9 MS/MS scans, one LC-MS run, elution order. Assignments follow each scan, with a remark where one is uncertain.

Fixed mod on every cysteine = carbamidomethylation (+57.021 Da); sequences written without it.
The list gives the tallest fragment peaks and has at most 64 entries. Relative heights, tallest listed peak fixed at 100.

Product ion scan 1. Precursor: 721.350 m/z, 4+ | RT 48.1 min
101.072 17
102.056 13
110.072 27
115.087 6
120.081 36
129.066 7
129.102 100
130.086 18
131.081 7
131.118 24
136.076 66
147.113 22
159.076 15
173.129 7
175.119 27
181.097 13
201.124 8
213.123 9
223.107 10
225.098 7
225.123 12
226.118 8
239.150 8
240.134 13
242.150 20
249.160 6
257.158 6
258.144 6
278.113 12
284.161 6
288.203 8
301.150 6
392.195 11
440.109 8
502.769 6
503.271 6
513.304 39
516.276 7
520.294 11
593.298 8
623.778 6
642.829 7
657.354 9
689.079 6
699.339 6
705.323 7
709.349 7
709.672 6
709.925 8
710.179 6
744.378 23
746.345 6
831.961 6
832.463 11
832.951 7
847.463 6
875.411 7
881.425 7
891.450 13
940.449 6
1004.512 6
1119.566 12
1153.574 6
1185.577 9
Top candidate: IQKGDSKKDDEENYLDLFSHKNMK (confidence 90%)
Peak identities:
101.072 17 immonium Q
102.056 13 immonium E
110.072 27 immonium H
115.087 6 n/a
120.081 36 immonium F
129.066 7 n/a
129.102 100 y_1-H2O
130.086 18 y_1-NH3
131.081 7 n/a
131.118 24 n/a
136.076 66 immonium Y
147.113 22 y_1
159.076 15 n/a
173.129 7 n/a
175.119 27 n/a
181.097 13 n/a
201.124 8 n/a
213.123 9 n/a
223.107 10 n/a
225.098 7 n/a
225.123 12 b_2-NH3
226.118 8 n/a
239.150 8 n/a
240.134 13 n/a
242.150 20 b_2
249.160 6 n/a
257.158 6 n/a
258.144 6 n/a
278.113 12 n/a
284.161 6 n/a
288.203 8 n/a
301.150 6 int(KGD)
392.195 11 y_3
440.109 8 n/a
502.769 6 y_8++
503.271 6 y_4-NH3
513.304 39 n/a
516.276 7 n/a
520.294 11 y_4
593.298 8 n/a
623.778 6 n/a
642.829 7 n/a
657.354 9 y_5
689.079 6 n/a
699.339 6 n/a
705.323 7 n/a
709.349 7 n/a
709.672 6 n/a
709.925 8 n/a
710.179 6 n/a
744.378 23 y_6
746.345 6 n/a
831.961 6 n/a
832.463 11 n/a
832.951 7 n/a
847.463 6 n/a
875.411 7 y_14-H2O++
881.425 7 n/a
891.450 13 y_7
940.449 6 n/a
1004.512 6 n/a
1119.566 12 y_9
1153.574 6 n/a
1185.577 9 n/a

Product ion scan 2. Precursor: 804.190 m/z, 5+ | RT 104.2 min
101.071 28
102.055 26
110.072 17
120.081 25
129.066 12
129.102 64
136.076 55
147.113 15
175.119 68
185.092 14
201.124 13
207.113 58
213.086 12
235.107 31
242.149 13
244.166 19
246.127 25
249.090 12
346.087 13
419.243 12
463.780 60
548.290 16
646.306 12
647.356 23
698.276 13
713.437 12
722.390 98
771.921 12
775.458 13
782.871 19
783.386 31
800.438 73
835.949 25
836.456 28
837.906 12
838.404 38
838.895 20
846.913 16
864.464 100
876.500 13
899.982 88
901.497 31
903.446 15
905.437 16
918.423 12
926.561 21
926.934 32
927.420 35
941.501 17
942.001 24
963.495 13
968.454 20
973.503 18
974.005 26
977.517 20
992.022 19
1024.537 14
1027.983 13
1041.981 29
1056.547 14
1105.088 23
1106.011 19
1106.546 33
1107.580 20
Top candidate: CLEDLTSRRPVHGESDTEQLQDDDIETTKVEMLR with an M+1 precursor (confidence 90%)
Peak identities:
101.071 28 immonium Q
102.055 26 immonium E
110.072 17 immonium H
120.081 25 n/a
129.066 12 n/a
129.102 64 n/a
136.076 55 n/a
147.113 15 n/a
175.119 68 y_1
185.092 14 n/a
201.124 13 n/a
207.113 58 n/a
213.086 12 n/a
235.107 31 n/a
242.149 13 n/a
244.166 19 n/a
246.127 25 a_2
249.090 12 n/a
346.087 13 int(DDD)
419.243 12 y_3
463.780 60 n/a
548.290 16 y_4
646.306 12 n/a
647.356 23 y_5
698.276 13 n/a
713.437 12 n/a
722.390 98 n/a
771.921 12 n/a
775.458 13 y_6
782.871 19 y_13++
783.386 31 n/a
800.438 73 n/a
835.949 25 n/a
836.456 28 n/a
837.906 12 y_14-H2O++
838.404 38 y_14-NH3++
838.895 20 n/a
846.913 16 y_14++
864.464 100 n/a
876.500 13 y_7
899.982 88 n/a
901.497 31 n/a
903.446 15 y_15++
905.437 16 n/a
918.423 12 b_16-NH3++
926.561 21 n/a
926.934 32 b_16++
927.420 35 n/a
941.501 17 n/a
942.001 24 n/a
963.495 13 n/a
968.454 20 b_17-H2O++
973.503 18 n/a
974.005 26 n/a
977.517 20 n/a
992.022 19 n/a
1024.537 14 n/a
1027.983 13 n/a
1041.981 29 b_18++
1056.547 14 n/a
1105.088 23 n/a
1106.011 19 b_19++
1106.546 33 n/a
1107.580 20 n/a

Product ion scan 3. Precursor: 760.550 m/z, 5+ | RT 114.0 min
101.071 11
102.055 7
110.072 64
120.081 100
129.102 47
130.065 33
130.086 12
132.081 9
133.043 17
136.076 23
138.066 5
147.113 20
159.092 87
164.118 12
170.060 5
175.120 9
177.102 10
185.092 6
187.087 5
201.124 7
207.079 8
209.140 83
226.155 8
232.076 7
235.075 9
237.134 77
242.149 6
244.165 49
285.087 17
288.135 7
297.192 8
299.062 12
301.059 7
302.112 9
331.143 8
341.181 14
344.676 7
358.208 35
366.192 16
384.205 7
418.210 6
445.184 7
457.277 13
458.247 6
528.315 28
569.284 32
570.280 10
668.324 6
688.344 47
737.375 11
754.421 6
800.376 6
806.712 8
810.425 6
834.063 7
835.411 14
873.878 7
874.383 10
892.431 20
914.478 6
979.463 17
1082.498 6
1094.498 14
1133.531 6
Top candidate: HVFGQPAKADQCYEDVRVSQ(deam)TTWDSGFCAVNPK (confidence 60%); HVFGQPAKADQ(deam)CYEDVRVSQTTWDSGFCAVNPK (confidence 20%); HVFGQPAKADQCYEDVRVSQTTWDSGFCAVNPK with an M+1 precursor (confidence 15%)
Peak identities for the first candidate:
101.071 11 immonium Q
102.055 7 immonium E
110.072 64 immonium H
120.081 100 immonium F
129.102 47 y_1-H2O
130.065 33 n/a
130.086 12 y_1-NH3
132.081 9 n/a
133.043 17 immonium C(cam)
136.076 23 immonium Y
138.066 5 n/a
147.113 20 y_1
159.092 87 immonium W
164.118 12 n/a
170.060 5 n/a
175.120 9 n/a
177.102 10 n/a
185.092 6 n/a
187.087 5 n/a
201.124 7 n/a
207.079 8 n/a
209.140 83 a_2
226.155 8 y_2-H2O
232.076 7 int(CA)
235.075 9 n/a
237.134 77 b_2
242.149 6 n/a
244.165 49 y_2
285.087 17 n/a
288.135 7 int(TW)
297.192 8 int(PAK)
299.062 12 n/a
301.059 7 n/a
302.112 9 int(WD)
331.143 8 int(CAV)
341.181 14 y_3-NH3
344.676 7 y_6++
358.208 35 y_3
366.192 16 b_3-H2O
384.205 7 b_3
418.210 6 y_7++
445.184 7 int(CAVN)
457.277 13 y_4
458.247 6 n/a
528.315 28 y_5
569.284 32 b_5
570.280 10 n/a
668.324 6 n/a
688.344 47 y_6
737.375 11 b_7
754.421 6 n/a
800.376 6 n/a
806.712 8 b_21+++
810.425 6 n/a
834.063 7 n/a
835.411 14 y_7
873.878 7 b_15++
874.383 10 b_15++ isotope
892.431 20 y_8
914.478 6 n/a
979.463 17 y_9
1082.498 6 n/a
1094.498 14 y_10
1133.531 6 n/a

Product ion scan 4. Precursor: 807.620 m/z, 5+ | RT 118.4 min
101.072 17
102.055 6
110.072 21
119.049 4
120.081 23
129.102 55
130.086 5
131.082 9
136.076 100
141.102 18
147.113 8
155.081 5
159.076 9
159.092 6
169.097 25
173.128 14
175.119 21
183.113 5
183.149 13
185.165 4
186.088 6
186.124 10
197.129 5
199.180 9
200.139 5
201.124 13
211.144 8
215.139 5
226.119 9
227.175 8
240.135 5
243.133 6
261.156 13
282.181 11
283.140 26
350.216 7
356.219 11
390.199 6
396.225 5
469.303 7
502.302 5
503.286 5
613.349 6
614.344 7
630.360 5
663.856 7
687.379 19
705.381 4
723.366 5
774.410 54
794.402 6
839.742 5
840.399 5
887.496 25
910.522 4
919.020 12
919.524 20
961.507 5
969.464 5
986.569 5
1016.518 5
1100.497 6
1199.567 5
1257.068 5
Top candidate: GKDTNGSQFFITTKPTPHLDGHHVVFGQVISGQEVVR with an M+1 precursor (confidence 80%); GKDTN(deam)GSQFFITTKPTPHLDGHHVVFGQVISGQEVVR (confidence 5%)
Peak identities for the first candidate:
101.072 17 immonium Q
102.055 6 immonium E
110.072 21 immonium H
119.049 4 n/a
120.081 23 immonium F
129.102 55 n/a
130.086 5 n/a
131.082 9 n/a
136.076 100 n/a
141.102 18 n/a
147.113 8 n/a
155.081 5 n/a
159.076 9 n/a
159.092 6 n/a
169.097 25 b_2-NH3
173.128 14 n/a
175.119 21 y_1
183.113 5 n/a
183.149 13 n/a
185.165 4 n/a
186.088 6 n/a
186.124 10 b_2
197.129 5 n/a
199.180 9 n/a
200.139 5 n/a
201.124 13 n/a
211.144 8 n/a
215.139 5 n/a
226.119 9 n/a
227.175 8 n/a
240.135 5 n/a
243.133 6 n/a
261.156 13 n/a
282.181 11 n/a
283.140 26 b_3-H2O
350.216 7 n/a
356.219 11 n/a
390.199 6 n/a
396.225 5 n/a
469.303 7 n/a
502.302 5 y_4
503.286 5 n/a
613.349 6 n/a
614.344 7 n/a
630.360 5 y_5
663.856 7 n/a
687.379 19 y_6
705.381 4 n/a
723.366 5 n/a
774.410 54 y_7
794.402 6 n/a
839.742 5 b_23+++
840.399 5 n/a
887.496 25 y_8
910.522 4 n/a
919.020 12 n/a
919.524 20 n/a
961.507 5 n/a
969.464 5 n/a
986.569 5 y_9
1016.518 5 b_28+++
1100.497 6 n/a
1199.567 5 n/a
1257.068 5 n/a

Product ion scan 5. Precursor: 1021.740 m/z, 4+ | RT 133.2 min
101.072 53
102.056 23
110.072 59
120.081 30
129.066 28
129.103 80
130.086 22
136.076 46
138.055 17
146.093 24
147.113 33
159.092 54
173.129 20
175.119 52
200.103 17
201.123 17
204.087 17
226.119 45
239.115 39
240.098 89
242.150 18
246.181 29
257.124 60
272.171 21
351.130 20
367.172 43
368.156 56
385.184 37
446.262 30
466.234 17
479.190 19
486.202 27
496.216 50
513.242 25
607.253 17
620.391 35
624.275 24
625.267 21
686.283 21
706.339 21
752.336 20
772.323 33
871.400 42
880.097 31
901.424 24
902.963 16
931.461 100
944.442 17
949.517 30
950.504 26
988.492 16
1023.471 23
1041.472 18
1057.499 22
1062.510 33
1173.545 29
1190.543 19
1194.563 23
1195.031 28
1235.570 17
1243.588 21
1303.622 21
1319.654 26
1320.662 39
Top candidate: TQHEEFVTSLAQQQQQQQQQQQQLQMPQMEAEVK with an M+1 precursor (confidence 85%)
Peak identities:
101.072 53 immonium Q
102.056 23 immonium E
110.072 59 immonium H
120.081 30 immonium F
129.066 28 n/a
129.103 80 y_1-H2O
130.086 22 y_1-NH3
136.076 46 n/a
138.055 17 n/a
146.093 24 n/a
147.113 33 y_1
159.092 54 n/a
173.129 20 n/a
175.119 52 n/a
200.103 17 n/a
201.123 17 n/a
204.087 17 n/a
226.119 45 n/a
239.115 39 n/a
240.098 89 b_4-NH3++
242.150 18 n/a
246.181 29 y_2
257.124 60 n/a
272.171 21 n/a
351.130 20 n/a
367.172 43 b_3
368.156 56 n/a
385.184 37 int(QQQ)
446.262 30 y_4
466.234 17 y_8++
479.190 19 b_4-NH3
486.202 27 int(PQME)
496.216 50 b_4
513.242 25 int(QQQQ)
607.253 17 b_5-H2O
620.391 35 n/a
624.275 24 n/a
625.267 21 b_5
686.283 21 int(PQMEAE)
706.339 21 y_6
752.336 20 n/a
772.323 33 b_6
871.400 42 b_7
880.097 31 n/a
901.424 24 n/a
902.963 16 n/a
931.461 100 y_8
944.442 17 n/a
949.517 30 n/a
950.504 26 n/a
988.492 16 n/a
1023.471 23 n/a
1041.472 18 b_9-H2O
1057.499 22 n/a
1062.510 33 y_9
1173.545 29 y_10-NH3
1190.543 19 y_10
1194.563 23 n/a
1195.031 28 n/a
1235.570 17 n/a
1243.588 21 b_11
1303.622 21 y_11
1319.654 26 n/a
1320.662 39 n/a

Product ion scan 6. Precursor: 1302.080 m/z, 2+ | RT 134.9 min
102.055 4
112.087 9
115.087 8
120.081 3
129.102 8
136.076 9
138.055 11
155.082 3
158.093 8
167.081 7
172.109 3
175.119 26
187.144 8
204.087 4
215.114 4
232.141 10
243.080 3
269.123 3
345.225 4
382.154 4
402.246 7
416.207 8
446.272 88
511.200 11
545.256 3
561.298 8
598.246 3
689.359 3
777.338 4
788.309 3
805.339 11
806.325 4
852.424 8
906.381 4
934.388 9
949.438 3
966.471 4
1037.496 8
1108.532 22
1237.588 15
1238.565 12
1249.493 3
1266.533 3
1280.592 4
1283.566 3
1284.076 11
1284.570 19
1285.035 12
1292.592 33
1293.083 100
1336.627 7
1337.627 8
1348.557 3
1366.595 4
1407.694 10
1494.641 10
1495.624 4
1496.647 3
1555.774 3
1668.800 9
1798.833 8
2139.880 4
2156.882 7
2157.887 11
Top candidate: QMREMEENFAVEAANYQDTIGR with an M+1 precursor (confidence 55%); QMREMEEN(deam)FAVEAANYQDTIGR (confidence 30%)
Peak identities for the first candidate:
102.055 4 immonium E
112.087 9 immonium R-NH3
115.087 8 n/a
120.081 3 immonium F
129.102 8 n/a
136.076 9 immonium Y
138.055 11 n/a
155.082 3 n/a
158.093 8 y_1-NH3
167.081 7 n/a
172.109 3 n/a
175.119 26 y_1
187.144 8 n/a
204.087 4 n/a
215.114 4 y_2-NH3
232.141 10 y_2
243.080 3 b_2-NH3
269.123 3 n/a
345.225 4 y_3
382.154 4 n/a
402.246 7 n/a
416.207 8 b_3
446.272 88 y_4
511.200 11 n/a
545.256 3 b_4
561.298 8 y_5
598.246 3 n/a
689.359 3 y_6
777.338 4 a_6
788.309 3 b_6-NH3
805.339 11 b_6
806.325 4 n/a
852.424 8 y_7
906.381 4 a_7
934.388 9 b_7
949.438 3 y_8-NH3
966.471 4 y_8
1037.496 8 y_9
1108.532 22 y_10
1237.588 15 y_11
1238.565 12 n/a
1249.493 3 b_10-NH3
1266.533 3 b_10
1280.592 4 n/a
1283.566 3 n/a
1284.076 11 n/a
1284.570 19 n/a
1285.035 12 n/a
1292.592 33 prec-H2O++
1293.083 100 prec-NH3++
1336.627 7 y_12
1337.627 8 y_12 isotope
1348.557 3 b_11-NH3
1366.595 4 n/a
1407.694 10 y_13
1494.641 10 b_12
1495.624 4 n/a
1496.647 3 n/a
1555.774 3 n/a
1668.800 9 y_15
1798.833 8 n/a
2139.880 4 b_18-NH3
2156.882 7 b_18
2157.887 11 b_18 isotope

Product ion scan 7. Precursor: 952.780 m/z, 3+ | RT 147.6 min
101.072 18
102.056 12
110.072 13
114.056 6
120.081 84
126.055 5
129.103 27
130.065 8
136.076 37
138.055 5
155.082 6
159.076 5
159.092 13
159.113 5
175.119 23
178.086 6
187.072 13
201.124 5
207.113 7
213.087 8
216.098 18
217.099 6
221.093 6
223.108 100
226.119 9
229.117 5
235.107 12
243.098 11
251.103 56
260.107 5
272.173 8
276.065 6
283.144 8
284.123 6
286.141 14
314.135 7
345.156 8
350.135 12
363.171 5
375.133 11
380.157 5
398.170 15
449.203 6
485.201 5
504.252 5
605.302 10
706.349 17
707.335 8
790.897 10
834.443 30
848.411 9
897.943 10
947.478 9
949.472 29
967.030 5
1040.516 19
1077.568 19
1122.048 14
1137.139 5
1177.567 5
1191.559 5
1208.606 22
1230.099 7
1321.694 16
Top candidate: SYFSQ(deam)YGEVVDCVIMKDKTTNQSR (confidence 60%); SYFSQYGEVVDCVIMKDKTTNQSR with an M+1 precursor (confidence 40%)
Peak identities for the first candidate:
101.072 18 immonium Q
102.056 12 immonium E
110.072 13 n/a
114.056 6 n/a
120.081 84 immonium F
126.055 5 n/a
129.103 27 n/a
130.065 8 n/a
136.076 37 immonium Y
138.055 5 n/a
155.082 6 n/a
159.076 5 int(GE-CO)
159.092 13 n/a
159.113 5 n/a
175.119 23 y_1
178.086 6 n/a
187.072 13 int(GE)
201.124 5 int(EV-CO)
207.113 7 int(FS-CO)
213.087 8 n/a
216.098 18 int(TN)
217.099 6 int(FS-H2O)
221.093 6 int(YG)
223.108 100 a_2
226.119 9 n/a
229.117 5 int(EV)
235.107 12 int(FS)
243.098 11 n/a
251.103 56 b_2
260.107 5 int(CV)
272.173 8 n/a
276.065 6 int(DC)
283.144 8 n/a
284.123 6 n/a
286.141 14 int(GEV)
314.135 7 n/a
345.156 8 n/a
350.135 12 int(Q(deam)YG)
363.171 5 n/a
375.133 11 int(VDC)
380.157 5 b_3-H2O
398.170 15 b_3
449.203 6 int(YGEV)
485.201 5 b_4
504.252 5 y_4
605.302 10 y_5
706.349 17 y_6
707.335 8 n/a
790.897 10 y_13++
834.443 30 y_7
848.411 9 y_14++
897.943 10 y_15++
947.478 9 y_16++
949.472 29 y_8
967.030 5 n/a
1040.516 19 y_18++
1077.568 19 y_9
1122.048 14 y_19++
1137.139 5 n/a
1177.567 5 y_20-H2O++
1191.559 5 n/a
1208.606 22 y_10
1230.099 7 y_21++
1321.694 16 y_11

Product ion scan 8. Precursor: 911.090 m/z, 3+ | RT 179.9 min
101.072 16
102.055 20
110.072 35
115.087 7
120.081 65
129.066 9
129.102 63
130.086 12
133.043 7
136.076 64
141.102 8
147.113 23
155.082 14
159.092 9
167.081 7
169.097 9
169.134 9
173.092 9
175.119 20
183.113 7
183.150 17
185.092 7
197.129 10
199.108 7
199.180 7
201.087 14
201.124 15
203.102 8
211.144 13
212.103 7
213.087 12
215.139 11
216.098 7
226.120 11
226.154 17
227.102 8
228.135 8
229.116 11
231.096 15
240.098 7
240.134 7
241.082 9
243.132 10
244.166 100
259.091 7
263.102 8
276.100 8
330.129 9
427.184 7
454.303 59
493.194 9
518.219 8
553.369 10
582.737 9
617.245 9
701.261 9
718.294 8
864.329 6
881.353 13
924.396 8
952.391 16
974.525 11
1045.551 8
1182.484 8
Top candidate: QGRCDTYATEFDLEAEEYVPLPK (confidence 99%)
Peak identities:
101.072 16 a_1
102.055 20 immonium E
110.072 35 n/a
115.087 7 n/a
120.081 65 immonium F
129.066 9 n/a
129.102 63 y_1-H2O
130.086 12 y_1-NH3
133.043 7 immonium C(cam)
136.076 64 immonium Y
141.102 8 n/a
147.113 23 y_1
155.082 14 int(AT-H2O)
159.092 9 n/a
167.081 7 n/a
169.097 9 n/a
169.134 9 int(VP-CO)
173.092 9 int(AT)
175.119 20 n/a
183.113 7 n/a
183.150 17 int(PL-CO)
185.092 7 n/a
197.129 10 int(VP)
199.108 7 n/a
199.180 7 n/a
201.087 14 int(EA)
201.124 15 int(DL-CO)
203.102 8 int(TE-CO)
211.144 13 int(PL)
212.103 7 n/a
213.087 12 int(TE-H2O)
215.139 11 int(LE-CO)
216.098 7 n/a
226.120 11 n/a
226.154 17 y_2-H2O
227.102 8 n/a
228.135 8 n/a
229.116 11 int(DL)
231.096 15 int(TE)
240.098 7 n/a
240.134 7 n/a
241.082 9 int(EE-H2O)
243.132 10 int(LE)
244.166 100 y_2
259.091 7 int(EE)
263.102 8 int(FD)
276.100 8 n/a
330.129 9 int(EAE)
427.184 7 n/a
454.303 59 y_4
493.194 9 int(TEFD)
518.219 8 b_9-H2O++
553.369 10 y_5
582.737 9 b_10-H2O++
617.245 9 b_5
701.261 9 b_6-NH3
718.294 8 b_6
864.329 6 b_7-NH3
881.353 13 b_7
924.396 8 a_8
952.391 16 b_8
974.525 11 y_8
1045.551 8 y_9
1182.484 8 b_10

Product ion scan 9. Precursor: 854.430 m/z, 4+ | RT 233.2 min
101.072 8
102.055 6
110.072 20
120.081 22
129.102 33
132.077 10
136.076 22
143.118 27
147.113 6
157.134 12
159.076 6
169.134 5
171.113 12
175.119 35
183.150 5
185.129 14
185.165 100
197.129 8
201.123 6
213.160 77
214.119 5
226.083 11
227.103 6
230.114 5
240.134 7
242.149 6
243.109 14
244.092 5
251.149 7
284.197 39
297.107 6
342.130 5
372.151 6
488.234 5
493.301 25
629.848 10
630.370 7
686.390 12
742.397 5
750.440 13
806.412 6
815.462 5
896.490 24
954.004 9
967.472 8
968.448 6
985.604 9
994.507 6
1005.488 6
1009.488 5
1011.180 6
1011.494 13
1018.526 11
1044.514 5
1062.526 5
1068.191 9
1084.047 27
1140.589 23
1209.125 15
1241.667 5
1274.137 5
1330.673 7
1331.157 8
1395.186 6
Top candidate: VLAVN(deam)QENEHLMEDYEKLASDLLEWIRR (confidence 45%); VLAVNQ(deam)ENEHLMEDYEKLASDLLEWIRR (confidence 25%); VLAVNQEN(deam)EHLMEDYEKLASDLLEWIRR (confidence 25%)
Peak identities for the first candidate:
101.072 8 immonium Q
102.055 6 immonium E
110.072 20 immonium H
120.081 22 n/a
129.102 33 n/a
132.077 10 n/a
136.076 22 immonium Y
143.118 27 int(AV-CO)
147.113 6 n/a
157.134 12 int(LA-CO)
159.076 6 int(AS)
169.134 5 n/a
171.113 12 int(AV)
175.119 35 y_1
183.150 5 n/a
185.129 14 int(LA)
185.165 100 a_2
197.129 8 n/a
201.123 6 n/a
213.160 77 b_2
214.119 5 n/a
226.083 11 n/a
227.103 6 n/a
230.114 5 n/a
240.134 7 n/a
242.149 6 n/a
243.109 14 n/a
244.092 5 int(N(deam)Q)
251.149 7 int(HL)
284.197 39 b_3
297.107 6 n/a
342.130 5 n/a
372.151 6 int(QEN)
488.234 5 n/a
493.301 25 y_7++
629.848 10 y_10++
630.370 7 n/a
686.390 12 y_11++
742.397 5 y_5-NH3
750.440 13 y_12++
806.412 6 y_19+++
815.462 5 n/a
896.490 24 y_14++
954.004 9 y_15++
967.472 8 n/a
968.448 6 n/a
985.604 9 n/a
994.507 6 n/a
1005.488 6 n/a
1009.488 5 n/a
1011.180 6 n/a
1011.494 13 y_24+++
1018.526 11 y_16++
1044.514 5 y_25+++
1062.526 5 n/a
1068.191 9 y_26+++
1084.047 27 y_17++
1140.589 23 y_18++
1209.125 15 y_19++
1241.667 5 y_10-NH3
1274.137 5 n/a
1330.673 7 y_21++
1331.157 8 n/a
1395.186 6 y_22++

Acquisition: Sample organism: Homo sapiens. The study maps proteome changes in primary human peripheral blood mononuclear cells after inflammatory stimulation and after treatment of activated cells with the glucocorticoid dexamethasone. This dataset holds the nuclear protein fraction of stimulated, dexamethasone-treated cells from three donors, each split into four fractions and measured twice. The sample: material: peripheral blood mononuclear cells; treatment: inflammatory stimulation plus dexamethasone; extract: nuclear proteins; method: Q Exactive LC-MS/MS. The proteins were cleaved with trypsin. These are HCD spectra.